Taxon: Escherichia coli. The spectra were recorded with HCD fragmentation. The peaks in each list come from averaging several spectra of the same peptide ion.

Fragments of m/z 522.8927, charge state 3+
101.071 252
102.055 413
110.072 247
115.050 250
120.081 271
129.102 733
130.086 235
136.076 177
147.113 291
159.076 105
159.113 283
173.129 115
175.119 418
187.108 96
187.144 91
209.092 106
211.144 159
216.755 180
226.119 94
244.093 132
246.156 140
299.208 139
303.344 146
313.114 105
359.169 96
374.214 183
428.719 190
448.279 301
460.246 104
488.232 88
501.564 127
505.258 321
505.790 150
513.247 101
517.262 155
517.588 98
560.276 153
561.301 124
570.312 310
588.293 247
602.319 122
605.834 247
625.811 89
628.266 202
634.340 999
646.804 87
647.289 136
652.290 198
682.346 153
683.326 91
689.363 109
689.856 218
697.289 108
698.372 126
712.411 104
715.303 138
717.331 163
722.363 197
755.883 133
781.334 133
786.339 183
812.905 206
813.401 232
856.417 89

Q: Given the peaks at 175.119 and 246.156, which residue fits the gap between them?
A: The spacing of 71.037 matches alanine (A), whose residue mass is 71.037.

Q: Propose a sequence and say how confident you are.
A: SRDPGDSAEM[Oxidation]MQAR
Estimated probability: 0.95

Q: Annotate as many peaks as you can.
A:
imm(Q) 101.071
imm(E) 102.055
y1 175.119
y2 246.156
b3 359.169
y3 374.214
y4-NH3 488.232
p-CH4SO³⁺ 501.564
y4 505.258
b5 513.247
y5-CH4SO 588.293
b6 628.266
y5 652.290
b7-H2O 697.289
b7 715.303
y6-CH4SO 717.331
y6 781.334
b8 786.339

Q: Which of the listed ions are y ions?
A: y1, y2, y3, y4, y5 and y6.

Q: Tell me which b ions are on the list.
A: b3, b5, b6, b7 and b8.